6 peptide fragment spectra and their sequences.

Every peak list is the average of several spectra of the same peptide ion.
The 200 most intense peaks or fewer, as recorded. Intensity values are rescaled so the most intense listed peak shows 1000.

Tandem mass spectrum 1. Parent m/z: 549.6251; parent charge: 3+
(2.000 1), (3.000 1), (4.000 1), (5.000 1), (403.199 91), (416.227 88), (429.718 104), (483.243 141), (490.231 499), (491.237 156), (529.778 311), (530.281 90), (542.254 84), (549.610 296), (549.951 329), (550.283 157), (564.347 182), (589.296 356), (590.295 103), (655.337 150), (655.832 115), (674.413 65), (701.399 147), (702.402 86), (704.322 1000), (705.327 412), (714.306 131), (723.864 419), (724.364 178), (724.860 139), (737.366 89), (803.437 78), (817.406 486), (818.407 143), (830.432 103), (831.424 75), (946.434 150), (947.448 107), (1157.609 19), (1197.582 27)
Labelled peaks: 403.199 y3, 490.231 y4, 589.296 y5, 704.322 y6, 817.406 y7, 542.254 y9 2+, 655.337 y11 2+, 723.864 y12 2+, 564.347 b5, 701.399 b6, 830.432 b7, 529.778 b9 2+, 1157.609 b10, 549.610 p 3+, 491.237 y4 isotope, 530.281 b9 2+ isotope, 549.951 p 3+ isotope, 550.283 p 3+ 2nd isotope, 590.295 y5 isotope, 655.832 y11 2+ isotope, 702.402 b6 isotope, 705.327 y6 isotope, 724.364 y12 2+ isotope, 724.860 y12 2+ 2nd isotope, 818.407 y7 isotope, 831.424 b7 isotope
ID: SLHLLHEIDVSNNR
How sure: 99%
Runners-up: none found
Mods: none
Theoretical neutral mass: 1645.8536 Da
Share of listed intensity explained: 86%
Backbone bonds with an ion: 9 of 13

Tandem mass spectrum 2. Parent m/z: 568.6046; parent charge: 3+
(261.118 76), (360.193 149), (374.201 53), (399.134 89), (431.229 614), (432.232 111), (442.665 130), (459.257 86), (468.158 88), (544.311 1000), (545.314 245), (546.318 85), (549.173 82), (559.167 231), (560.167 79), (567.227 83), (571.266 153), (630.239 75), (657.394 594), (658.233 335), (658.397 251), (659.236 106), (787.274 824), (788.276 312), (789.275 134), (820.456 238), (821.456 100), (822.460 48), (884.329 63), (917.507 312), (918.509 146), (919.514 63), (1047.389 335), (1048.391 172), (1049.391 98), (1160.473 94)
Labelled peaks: 360.193 y3, 431.229 y4, 544.311 y5, 657.394 y6, 820.456 y7, 917.507 y8, 459.257 y8 2+, 399.134 b3, 559.167 b4, 658.233 b5, 787.274 b6, 884.329 b7, 442.665 b7 2+, 1047.389 b8, 1160.473 b9, 630.239 a5, 261.118 internal-PY, 374.201 internal-PYI, 549.173 internal-C[Carbamidomethyl]C[Carbamidomethyl]VE, 432.232 y4 isotope, 545.314 y5 isotope, 546.318 y5 2nd isotope, 560.167 b4 isotope, 658.397 y6 isotope, 659.236 b5 isotope, 788.276 b6 isotope, 789.275 b6 2nd isotope, 821.456 y7 isotope, 822.460 y7 2nd isotope, 918.509 y8 isotope, 919.514 y8 2nd isotope, 1048.391 b8 isotope, 1049.391 b8 2nd isotope
ID: THC[Carbamidomethyl]C[Carbamidomethyl]VEPYIIAANR
How sure: 99%
Runners-up: none found
Mods: carbamidomethylation on C3 and carbamidomethylation on C4
Theoretical neutral mass: 1702.7919 Da
Share of listed intensity explained: 96%
Backbone bonds with an ion: 9 of 13

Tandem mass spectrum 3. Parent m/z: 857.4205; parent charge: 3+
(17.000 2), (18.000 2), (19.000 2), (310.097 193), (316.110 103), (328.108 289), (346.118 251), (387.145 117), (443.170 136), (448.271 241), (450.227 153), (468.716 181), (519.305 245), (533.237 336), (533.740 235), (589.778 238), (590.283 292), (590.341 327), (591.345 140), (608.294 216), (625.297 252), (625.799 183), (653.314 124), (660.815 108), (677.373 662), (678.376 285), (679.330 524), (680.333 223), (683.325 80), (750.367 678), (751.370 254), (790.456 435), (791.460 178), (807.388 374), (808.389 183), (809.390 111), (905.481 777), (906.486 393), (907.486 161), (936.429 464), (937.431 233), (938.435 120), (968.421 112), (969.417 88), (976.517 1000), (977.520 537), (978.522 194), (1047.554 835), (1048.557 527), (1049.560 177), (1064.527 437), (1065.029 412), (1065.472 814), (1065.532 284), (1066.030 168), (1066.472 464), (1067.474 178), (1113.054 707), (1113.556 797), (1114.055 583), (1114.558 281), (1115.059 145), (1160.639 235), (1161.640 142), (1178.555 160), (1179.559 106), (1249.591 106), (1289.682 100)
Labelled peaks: 448.271 y4, 519.305 y5, 590.341 y6, 677.373 y7, 790.456 y8, 905.481 y9, 976.517 y10, 1047.554 y11, 1160.639 y12, 1289.682 y13, 1064.527 y23 2+, 1113.054 y24 2+, 346.118 b3, 443.170 b4, 328.108 b3-H2O, 316.110 internal-GEE, 387.145 internal-AGEE, 450.227 internal-PPPAS, 591.345 y6 isotope, 678.376 y7 isotope, 791.460 y8 isotope, 906.486 y9 isotope, 907.486 y9 2nd isotope, 977.520 y10 isotope, 978.522 y10 2nd isotope, 1048.557 y11 isotope, 1049.560 y11 2nd isotope, 1065.029 y23 2+ isotope, 1065.532 y23 2+ 2nd isotope, 1066.030 y23 2+ 3rd isotope, 1113.556 y24 2+ isotope, 1114.055 y24 2+ 2nd isotope, 1114.558 y24 2+ 3rd isotope, 1161.640 y12 isotope
ID: [Acetyl]-SSEPPPASSAAAGEELAADLSAATLSK
How sure: 90%
Runners-up: none found
Mods: acetylation on the N-terminus
Theoretical neutral mass: 2569.2395 Da
Share of listed intensity explained: 61%
Backbone bonds with an ion: 12 of 26

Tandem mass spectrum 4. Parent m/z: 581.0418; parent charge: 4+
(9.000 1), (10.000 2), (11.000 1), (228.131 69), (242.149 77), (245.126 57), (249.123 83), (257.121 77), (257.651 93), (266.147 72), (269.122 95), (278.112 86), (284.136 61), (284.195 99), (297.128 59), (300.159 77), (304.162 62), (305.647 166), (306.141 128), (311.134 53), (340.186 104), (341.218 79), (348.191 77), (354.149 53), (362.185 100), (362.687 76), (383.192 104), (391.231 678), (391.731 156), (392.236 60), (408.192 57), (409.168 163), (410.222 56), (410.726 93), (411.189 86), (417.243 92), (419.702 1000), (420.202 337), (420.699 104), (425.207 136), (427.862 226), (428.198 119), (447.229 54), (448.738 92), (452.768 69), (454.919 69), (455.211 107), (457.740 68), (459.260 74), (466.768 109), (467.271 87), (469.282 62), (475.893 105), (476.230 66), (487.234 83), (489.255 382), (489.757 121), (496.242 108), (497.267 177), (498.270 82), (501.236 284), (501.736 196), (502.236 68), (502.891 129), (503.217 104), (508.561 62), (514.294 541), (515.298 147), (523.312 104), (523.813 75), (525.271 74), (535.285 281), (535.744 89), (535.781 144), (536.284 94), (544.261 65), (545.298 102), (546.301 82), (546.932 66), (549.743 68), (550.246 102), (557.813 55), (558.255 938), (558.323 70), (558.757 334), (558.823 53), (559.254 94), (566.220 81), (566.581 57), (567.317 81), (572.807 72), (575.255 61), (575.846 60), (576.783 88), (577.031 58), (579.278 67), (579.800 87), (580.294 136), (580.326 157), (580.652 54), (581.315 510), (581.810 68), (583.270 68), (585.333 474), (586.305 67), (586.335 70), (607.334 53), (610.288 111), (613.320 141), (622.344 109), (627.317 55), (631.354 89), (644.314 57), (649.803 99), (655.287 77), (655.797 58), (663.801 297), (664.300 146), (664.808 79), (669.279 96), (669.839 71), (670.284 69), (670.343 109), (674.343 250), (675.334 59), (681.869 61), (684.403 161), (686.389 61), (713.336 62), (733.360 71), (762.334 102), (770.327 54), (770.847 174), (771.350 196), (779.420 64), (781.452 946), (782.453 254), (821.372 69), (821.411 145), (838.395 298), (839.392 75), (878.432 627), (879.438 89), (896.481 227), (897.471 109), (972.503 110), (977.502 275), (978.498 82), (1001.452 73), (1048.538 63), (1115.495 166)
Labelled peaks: 304.162 y2, 417.243 y3, 514.294 y4, 257.651 y4 2+, 585.333 y5, 684.403 y6, 781.452 y7, 391.231 y7 2+, 896.481 y8, 448.738 y8 2+, 425.207 b3, 496.242 b4, 610.288 b5, 305.647 b5 2+, 362.185 b6 2+, 838.395 b7, 419.702 b7 2+, 1001.452 b8, 501.236 b8 2+, 1115.495 b9, 558.255 b9 2+, 663.801 b11 2+, 713.336 b12 2+, 475.893 b12 3+, 770.847 b13 2+, 497.267 y4-NH3, 567.317 y5-H2O, 821.372 b7-NH3, 411.189 b7-NH3 2+, 549.743 b9-NH3 2+, 655.287 b11-NH3 2+, 762.334 b13-NH3 2+, 576.783 p-NH3 4+, 228.131 internal-NL, 278.112 internal-YN, 340.186 internal-PLE, 383.192 internal-DPVA, 607.334 internal-PVAPLE, 362.687 b6 2+ isotope, 391.731 y7 2+ isotope, 392.236 y7 2+ 2nd isotope, 420.202 b7 2+ isotope, 420.699 b7 2+ 2nd isotope, 476.230 b12 3+ isotope, 498.270 y4-NH3 isotope, 501.736 b8 2+ isotope, 502.236 b8 2+ 2nd isotope, 515.298 y4 isotope, 558.757 b9 2+ isotope, 559.254 b9 2+ 2nd isotope, 577.031 p-NH3 4+ isotope, 586.335 y5 isotope, 655.797 b11-NH3 2+ isotope, 664.300 b11 2+ isotope, 664.808 b11 2+ 2nd isotope, 771.350 b13 2+ isotope, 782.453 y7 isotope, 839.392 b7 isotope, 897.471 y8 isotope
ID: RMHANLDYNPNVDPVAPLER
How sure: 99%
Runners-up: none found
Mods: none
Theoretical neutral mass: 2320.1382 Da
Share of listed intensity explained: 55%
Backbone bonds with an ion: 15 of 19
Protein's organism: Zea mays

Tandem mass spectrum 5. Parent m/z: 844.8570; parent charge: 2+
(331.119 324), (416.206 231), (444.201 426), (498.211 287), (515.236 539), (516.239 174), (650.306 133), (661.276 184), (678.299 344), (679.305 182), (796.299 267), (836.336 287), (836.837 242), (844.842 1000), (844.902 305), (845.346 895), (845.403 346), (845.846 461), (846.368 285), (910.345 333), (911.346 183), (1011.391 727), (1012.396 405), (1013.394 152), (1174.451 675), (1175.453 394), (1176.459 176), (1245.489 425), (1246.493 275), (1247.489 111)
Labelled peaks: 796.299 y7, 910.345 y8, 1011.391 y9, 1174.451 y10, 1245.489 y11, 331.119 b3, 444.201 b4, 515.236 b5, 678.299 b6, 498.211 b5-NH3, 661.276 b6-NH3, 416.206 a4, 650.306 a6, 836.336 p-NH3 2+, 844.842 p 2+, 516.239 b5 isotope, 679.305 b6 isotope, 836.837 p-NH3 2+ isotope, 845.346 p 2+ isotope, 845.846 p 2+ 2nd isotope, 911.346 y8 isotope, 1012.396 y9 isotope, 1013.394 y9 2nd isotope, 1175.453 y10 isotope, 1176.459 y10 2nd isotope, 1246.493 y11 isotope, 1247.489 y11 2nd isotope
ID: TDNLAYTNSC[Carbamidomethyl]SEDAK
How sure: 90%
Runners-up: none found
Mods: carbamidomethylation on C10
Theoretical neutral mass: 1687.6995 Da
Share of listed intensity explained: 91%
Backbone bonds with an ion: 6 of 14

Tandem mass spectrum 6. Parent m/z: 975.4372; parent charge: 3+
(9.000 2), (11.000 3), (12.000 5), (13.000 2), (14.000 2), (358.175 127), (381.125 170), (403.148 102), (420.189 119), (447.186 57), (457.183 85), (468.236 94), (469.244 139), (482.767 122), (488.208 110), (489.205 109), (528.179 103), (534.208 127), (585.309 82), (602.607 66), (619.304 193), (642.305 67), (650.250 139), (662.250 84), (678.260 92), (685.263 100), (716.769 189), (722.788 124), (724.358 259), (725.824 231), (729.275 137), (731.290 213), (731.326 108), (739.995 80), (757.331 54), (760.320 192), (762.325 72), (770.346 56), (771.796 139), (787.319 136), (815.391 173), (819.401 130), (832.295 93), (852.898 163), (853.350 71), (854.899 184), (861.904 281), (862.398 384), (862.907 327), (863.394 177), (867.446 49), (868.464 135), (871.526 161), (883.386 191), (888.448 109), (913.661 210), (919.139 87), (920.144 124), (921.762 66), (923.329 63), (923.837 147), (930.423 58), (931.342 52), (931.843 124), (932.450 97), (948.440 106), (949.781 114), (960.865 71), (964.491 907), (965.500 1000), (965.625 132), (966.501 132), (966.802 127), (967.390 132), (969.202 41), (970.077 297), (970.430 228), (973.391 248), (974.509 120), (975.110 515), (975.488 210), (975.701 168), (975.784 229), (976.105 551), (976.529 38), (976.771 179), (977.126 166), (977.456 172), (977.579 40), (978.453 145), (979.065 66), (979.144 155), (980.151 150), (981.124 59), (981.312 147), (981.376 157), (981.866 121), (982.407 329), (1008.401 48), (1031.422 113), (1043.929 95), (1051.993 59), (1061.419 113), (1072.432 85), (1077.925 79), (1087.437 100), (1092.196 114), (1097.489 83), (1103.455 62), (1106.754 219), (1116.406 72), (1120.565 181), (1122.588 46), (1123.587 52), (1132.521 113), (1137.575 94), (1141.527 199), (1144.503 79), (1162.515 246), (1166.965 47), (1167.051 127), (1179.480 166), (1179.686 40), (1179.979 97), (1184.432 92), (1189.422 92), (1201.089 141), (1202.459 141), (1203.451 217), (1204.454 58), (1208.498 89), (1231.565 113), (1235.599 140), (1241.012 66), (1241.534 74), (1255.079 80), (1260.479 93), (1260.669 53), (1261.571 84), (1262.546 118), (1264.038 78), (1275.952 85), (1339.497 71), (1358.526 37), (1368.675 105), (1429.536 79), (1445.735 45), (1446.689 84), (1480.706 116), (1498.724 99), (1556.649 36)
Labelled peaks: 468.236 y4, 867.446 y8, 964.491 y9, 482.767 y9 2+, 1120.565 y11, 1235.599 y12, 861.904 y17 2+, 1097.489 y22 2+, 1261.571 y25 2+, 403.148 b3, 731.290 b6, 973.391 b9, 1087.437 b10, 1202.459 b11, 1480.706 y14-NH3, 852.898 y17-H2O 2+, 1184.432 b11-H2O, 1339.497 b13-NH3, 862.398 y17 2+ isotope, 862.907 y17 2+ 2nd isotope, 965.500 y9 isotope, 966.501 y9 2nd isotope
ID: SWEAEQGNANDPGADFDGVPSNVVSAYK
How sure: 90%
Runners-up: none found
Mods: none
Theoretical neutral mass: 2923.2897 Da
Share of listed intensity explained: 25%
Backbone bonds with an ion: 10 of 27

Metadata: The origin of the sample is Zea mays. The experiment used CID for fragmentation.